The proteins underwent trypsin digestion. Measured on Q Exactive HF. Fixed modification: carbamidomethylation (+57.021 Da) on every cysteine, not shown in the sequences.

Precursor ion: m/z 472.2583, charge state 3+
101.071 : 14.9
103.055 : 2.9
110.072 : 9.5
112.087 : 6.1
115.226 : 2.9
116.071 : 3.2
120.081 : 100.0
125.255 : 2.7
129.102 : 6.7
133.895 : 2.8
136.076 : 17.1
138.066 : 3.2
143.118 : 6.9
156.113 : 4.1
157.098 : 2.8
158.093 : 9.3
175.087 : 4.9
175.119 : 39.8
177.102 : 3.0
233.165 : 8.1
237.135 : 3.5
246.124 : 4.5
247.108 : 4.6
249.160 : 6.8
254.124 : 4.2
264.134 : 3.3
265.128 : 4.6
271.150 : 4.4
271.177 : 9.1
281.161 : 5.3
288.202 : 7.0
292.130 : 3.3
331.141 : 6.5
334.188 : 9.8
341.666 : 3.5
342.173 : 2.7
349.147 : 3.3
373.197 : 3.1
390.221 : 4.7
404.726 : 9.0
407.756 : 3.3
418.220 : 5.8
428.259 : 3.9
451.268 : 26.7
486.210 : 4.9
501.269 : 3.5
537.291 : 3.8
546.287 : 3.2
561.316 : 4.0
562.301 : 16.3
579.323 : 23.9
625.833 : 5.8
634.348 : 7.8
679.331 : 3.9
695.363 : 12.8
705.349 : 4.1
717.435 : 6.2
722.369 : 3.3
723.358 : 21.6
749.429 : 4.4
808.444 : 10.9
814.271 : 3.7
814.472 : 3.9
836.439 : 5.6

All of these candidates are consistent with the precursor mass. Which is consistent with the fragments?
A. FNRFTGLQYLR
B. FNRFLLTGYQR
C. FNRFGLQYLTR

Chosen: A (FNRFTGLQYLR). b and y ion matches: 9 for A, 3 for B and 3 for C.

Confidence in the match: 99%
Fragment ions: y1 175.119; y2 288.202; y3 451.268; y4 579.323; y6 749.429; y10++ 634.348; b3 418.220; b6 723.358; b7 836.439; y1-NH3 158.093; y2-NH3 271.177; y4-H2O 561.316; y4-NH3 562.301; y10-NH3++ 625.833; b6-H2O 705.349; a3 390.221; a6 695.363; a7 808.444; int(QY-CO) 264.134; int(NR) 271.150; int(QY) 292.130; imm Q 101.071; imm R-NH3 112.087; imm F 120.081; imm Y 136.076